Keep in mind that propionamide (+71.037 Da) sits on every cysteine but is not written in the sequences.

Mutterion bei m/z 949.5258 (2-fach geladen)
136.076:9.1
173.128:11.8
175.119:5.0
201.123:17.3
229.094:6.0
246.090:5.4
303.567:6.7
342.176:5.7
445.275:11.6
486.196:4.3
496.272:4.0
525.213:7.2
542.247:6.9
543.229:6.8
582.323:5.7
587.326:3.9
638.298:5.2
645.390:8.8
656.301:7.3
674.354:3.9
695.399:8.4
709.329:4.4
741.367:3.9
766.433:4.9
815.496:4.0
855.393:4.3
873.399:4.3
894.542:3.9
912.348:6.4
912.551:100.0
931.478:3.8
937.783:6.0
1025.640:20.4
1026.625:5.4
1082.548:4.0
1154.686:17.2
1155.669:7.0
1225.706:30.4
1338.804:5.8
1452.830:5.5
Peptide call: SIMNGGLAEIPGLSINLAK (firm)
Modifications: none
Precursor mass error: +1.5 ppm
Matched intensity: 75%
Bonds covered: 10 of 18
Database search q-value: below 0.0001
Precursor neutral mass: 1897.037 Da
Fragment matches: y9 = 912.551 | y12 = 1225.706 | y10 = 1025.640 | b2 = 201.123 | y11 = 1154.686 | a2 = 173.128 | y4 = 445.275 | y6 = 645.390 | b7-NH3 = 656.301 | b6-H2O = 542.247 | b6-NH3 = 543.229 | int NGG = 229.094 | y13 = 1338.804 | int NGGL = 342.176 | int PGLSIN = 582.323 | y15 = 1452.830 | int MN = 246.090 | b5-NH3 = 486.196 | b9 = 873.399 | b9-H2O = 855.393 | y8 = 815.496 | y9-H2O = 894.542

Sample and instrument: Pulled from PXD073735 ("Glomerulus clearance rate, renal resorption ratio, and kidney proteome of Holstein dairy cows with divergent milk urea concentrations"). Source species: Bos taurus. Recorded for this sample: strain: German Holstein; material: kidney cortex and medulla; medium: total mixed ration, 15% crude protein. For digestion, trypsin was used. Analysis was carried out on Q Exactive HF.